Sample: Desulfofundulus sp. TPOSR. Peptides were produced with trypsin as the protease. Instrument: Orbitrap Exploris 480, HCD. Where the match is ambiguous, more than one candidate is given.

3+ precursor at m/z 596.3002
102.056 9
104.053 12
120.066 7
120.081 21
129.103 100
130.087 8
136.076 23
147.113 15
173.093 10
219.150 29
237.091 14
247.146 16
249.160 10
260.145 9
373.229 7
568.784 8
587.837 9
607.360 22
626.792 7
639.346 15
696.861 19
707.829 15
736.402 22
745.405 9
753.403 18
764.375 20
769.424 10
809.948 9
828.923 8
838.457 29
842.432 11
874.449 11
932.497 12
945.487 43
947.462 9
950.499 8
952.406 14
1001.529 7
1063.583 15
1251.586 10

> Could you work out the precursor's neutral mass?
It comes to 1785.879 Da, via (m/z − 1.00728) × 3.

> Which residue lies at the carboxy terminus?
It is lysine (K).

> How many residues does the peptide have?
15 residues long.

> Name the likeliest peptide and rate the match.
MKLYDGEDVEGFKQK (99%)

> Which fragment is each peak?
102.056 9 immonium E
104.053 12 immonium M
120.066 7 unassigned
120.081 21 immonium F
129.103 100 y1-H2O
130.087 8 y1-NH3
136.076 23 immonium Y
147.113 15 y1
173.093 10 unassigned
219.150 29 unassigned
237.091 14 unassigned
247.146 16 unassigned
249.160 10 unassigned
260.145 9 b2
373.229 7 b3
568.784 8 y10²⁺
587.837 9 unassigned
607.360 22 y5
626.792 7 unassigned
639.346 15 unassigned
696.861 19 unassigned
707.829 15 y12²⁺
736.402 22 y6
745.405 9 unassigned
753.403 18 unassigned
764.375 20 y13²⁺
769.424 10 unassigned
809.948 9 unassigned
828.923 8 unassigned
838.457 29 unassigned
842.432 11 unassigned
874.449 11 unassigned
932.497 12 y8-H2O
945.487 43 unassigned
947.462 9 unassigned
950.499 8 y8
952.406 14 b8
1001.529 7 unassigned
1063.583 15 unassigned
1251.586 10 y11

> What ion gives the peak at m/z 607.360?
m/z 607.360 is y5: the last 5 residues (GFKQK), charge 1+.

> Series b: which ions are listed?
b2, b3 and b8.

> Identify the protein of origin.
Protein prkA (GFC01_03155, A0A6N7IMR5, Desulfofundulus thermobenzoicus), residues 378 to 392; number of other genes with the same peptide: 1.

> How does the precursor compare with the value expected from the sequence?
Against the calculated m/z of 596.2942, the error is +10.1 ppm.